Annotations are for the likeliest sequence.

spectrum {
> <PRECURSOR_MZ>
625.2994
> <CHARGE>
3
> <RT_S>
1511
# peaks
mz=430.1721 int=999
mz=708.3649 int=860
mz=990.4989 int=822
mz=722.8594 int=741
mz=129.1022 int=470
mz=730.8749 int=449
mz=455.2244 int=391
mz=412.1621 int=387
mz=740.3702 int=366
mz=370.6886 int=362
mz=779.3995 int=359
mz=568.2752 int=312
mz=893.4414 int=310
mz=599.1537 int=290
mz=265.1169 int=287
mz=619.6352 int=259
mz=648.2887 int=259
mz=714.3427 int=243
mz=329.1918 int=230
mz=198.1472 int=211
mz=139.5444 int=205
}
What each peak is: 129.1022 y1-H2O | 265.1169 a2 | 412.1621 b3-H2O | 430.1721 b3 | 455.2244 int PDKN | 708.3649 y5 | 714.3427 y12-NH3++ | 722.8594 y12++ | 779.3995 y6 | 893.4414 y7 | 990.4989 y8
Proposed sequence: EYHPDKNPNAGDK[+114.0429]FK (90%)
Molecular formula: C82H120N24O27; Calculated monoisotopic mass: 1872.8755 Da; Precursor mass error: +0.5 ppm; Bond coverage: 5 of 14; Source protein: DnaJ homolog subfamily A member 2 (Dnaja2, Q9QYJ0); Position in protein: 34-48

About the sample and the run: Taxonomy: Mus musculus. Experimental condition: material: macrophages; treatment: interleukin-4; extract: K-ε-GG ubiquitin remnant peptide enrichment. Enzyme: trypsin. MS2 spectra: HCD, acquired on Q Exactive.